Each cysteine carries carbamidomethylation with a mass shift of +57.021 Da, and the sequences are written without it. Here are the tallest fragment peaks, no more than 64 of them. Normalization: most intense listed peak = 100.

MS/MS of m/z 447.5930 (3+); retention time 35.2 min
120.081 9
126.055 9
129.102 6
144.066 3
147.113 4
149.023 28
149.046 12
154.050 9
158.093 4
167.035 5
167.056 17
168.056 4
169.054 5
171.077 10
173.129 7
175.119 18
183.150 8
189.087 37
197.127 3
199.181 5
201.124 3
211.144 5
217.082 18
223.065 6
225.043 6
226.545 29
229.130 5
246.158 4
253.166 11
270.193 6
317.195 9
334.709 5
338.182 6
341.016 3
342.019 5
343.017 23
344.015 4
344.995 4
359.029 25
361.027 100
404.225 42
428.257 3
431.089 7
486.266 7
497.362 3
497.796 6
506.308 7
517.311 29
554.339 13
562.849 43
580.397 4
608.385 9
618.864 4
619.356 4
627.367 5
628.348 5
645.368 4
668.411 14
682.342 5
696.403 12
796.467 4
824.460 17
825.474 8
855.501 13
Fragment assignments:
y1 175.119
y2 246.158
y3 317.195
y4 404.225
y5 517.311
y6 645.368
y8 855.501
y8++ 428.257
y9++ 506.308
y10++ 562.849
y11++ 627.367
b2 217.082
b4 486.266
b6 696.403
b7 824.460
y1-NH3 158.093
y2-NH3 229.130
y6-NH3 628.348
y9-NH3++ 497.796
y10-NH3++ 554.339
y11-NH3++ 618.864
a2 189.087
a6 668.411
a7 796.467
int IS-CO 173.129
int PL-CO 183.150
int IS 201.124
int PL 211.144
int LR 270.193
Likeliest peptide: SELRPLQISAAR, very strong, 99%
Chemical formula: C57H101N19O18
Monoisotopic mass: 1339.7572 Da
Share of listed intensity explained: 47%
Backbone bonds with an ion: 10 of 11
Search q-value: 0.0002
Precursor neutral mass: 1339.757 Da
Order not shown by the fragments: P5-L6

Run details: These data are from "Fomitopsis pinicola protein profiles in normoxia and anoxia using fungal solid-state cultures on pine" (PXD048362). This one is from Fomitopsis pinicola. Enzymatic digestion was performed using trypsin. Instrument = Orbitrap Exploris 480.